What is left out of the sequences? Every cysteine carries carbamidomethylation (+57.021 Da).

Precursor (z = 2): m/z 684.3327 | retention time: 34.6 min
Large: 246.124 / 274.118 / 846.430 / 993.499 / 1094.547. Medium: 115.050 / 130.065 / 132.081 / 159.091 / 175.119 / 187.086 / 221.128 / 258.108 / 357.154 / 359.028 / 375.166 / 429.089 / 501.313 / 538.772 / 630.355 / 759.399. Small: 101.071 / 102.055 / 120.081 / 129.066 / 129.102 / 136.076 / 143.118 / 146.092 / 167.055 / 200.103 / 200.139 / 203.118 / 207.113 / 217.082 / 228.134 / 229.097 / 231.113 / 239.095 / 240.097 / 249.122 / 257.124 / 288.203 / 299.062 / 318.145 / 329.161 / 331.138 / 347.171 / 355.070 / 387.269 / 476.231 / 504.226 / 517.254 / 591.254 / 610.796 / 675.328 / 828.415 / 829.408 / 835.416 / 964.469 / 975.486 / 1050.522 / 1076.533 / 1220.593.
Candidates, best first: {"SWTFSEENVIR": 0.99}
Mods: none
Elemental formula: C61H90N16O20
Calculated monoisotopic mass: 1366.6517 Da
Explained intensity: 72%
Protein's organism: Homo sapiens
Precursor neutral mass: 1366.651 Da
Residues whose order the peaks leave open: S1-W2
Annotated peaks:
175.119: y1
288.203: y2
387.269: y3
501.313: y4
630.355: y5
759.399: y6
846.430: y7
993.499: y8
1094.547: y9
274.118: b2
375.166: b3
828.415: y7-H2O
829.408: y7-NH3
975.486: y8-H2O
1076.533: y9-H2O
538.772: y9-H2O^2+
357.154: b3-H2O
504.226: b4-H2O
591.254: b5-H2O
246.124: a2
347.171: a3
675.328: p-H2O^2+
217.082: internal SE
221.128: internal TF-CO
231.113: internal TF-H2O
249.122: internal TF
102.055: imm. E
120.081: imm. F
159.091: imm. W

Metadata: The sample material stems from Homo sapiens. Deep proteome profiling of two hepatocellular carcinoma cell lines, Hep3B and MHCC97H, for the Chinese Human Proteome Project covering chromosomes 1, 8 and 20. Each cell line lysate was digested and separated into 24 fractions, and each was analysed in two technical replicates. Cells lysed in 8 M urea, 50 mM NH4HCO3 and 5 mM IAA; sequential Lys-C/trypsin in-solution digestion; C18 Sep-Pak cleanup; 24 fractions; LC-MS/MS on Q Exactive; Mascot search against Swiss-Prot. Ion dissociation was performed by HCD.